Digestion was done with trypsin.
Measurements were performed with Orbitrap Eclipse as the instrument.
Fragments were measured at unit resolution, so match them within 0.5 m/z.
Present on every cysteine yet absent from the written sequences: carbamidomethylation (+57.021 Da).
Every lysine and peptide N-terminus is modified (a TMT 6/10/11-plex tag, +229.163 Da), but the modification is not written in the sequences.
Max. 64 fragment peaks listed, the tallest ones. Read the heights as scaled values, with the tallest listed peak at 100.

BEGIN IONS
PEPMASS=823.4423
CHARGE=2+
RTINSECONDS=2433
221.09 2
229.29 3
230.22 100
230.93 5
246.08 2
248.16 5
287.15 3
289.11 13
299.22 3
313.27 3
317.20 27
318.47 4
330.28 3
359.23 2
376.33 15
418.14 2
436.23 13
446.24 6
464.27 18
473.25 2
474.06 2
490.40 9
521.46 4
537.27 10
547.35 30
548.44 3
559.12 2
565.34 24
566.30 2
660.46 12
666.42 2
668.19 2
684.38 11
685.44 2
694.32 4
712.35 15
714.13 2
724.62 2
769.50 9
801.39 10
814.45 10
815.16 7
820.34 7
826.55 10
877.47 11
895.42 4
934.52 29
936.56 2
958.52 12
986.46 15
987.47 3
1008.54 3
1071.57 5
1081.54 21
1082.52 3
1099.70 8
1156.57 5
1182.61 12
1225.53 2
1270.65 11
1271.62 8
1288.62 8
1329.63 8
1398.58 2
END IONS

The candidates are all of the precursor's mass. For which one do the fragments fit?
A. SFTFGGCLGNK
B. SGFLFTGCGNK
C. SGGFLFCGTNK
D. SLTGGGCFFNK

Candidate A, SFTFGGCLGNK. Count the b and y ions that match: 20 for A, 9 for B, 6 for C and 6 for D.

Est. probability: 0.99
Labelled peaks:
289.11,a1
317.20,b1
359.23,y1-NH3
376.33,y1
436.23,a2
446.24,b2-H2O
464.27,b2
473.25,y2-NH3
490.40,y2
537.27,a3
547.35,y3 or b3-H2O
565.34,b3
566.30,b3 isotope
660.46,y4
684.38,a4
694.32,b4-H2O
712.35,b4
769.50,b5
814.45,precursor-H2O++
820.34,y5
826.55,b6
877.47,y6
934.52,y7
958.52,a7
986.46,b7
987.47,b7 isotope
1071.57,a8
1081.54,y8
1082.52,y8 isotope
1099.70,b8
1156.57,b9
1182.61,y9
1270.65,b10
1271.62,b10 isotope
1329.63,y10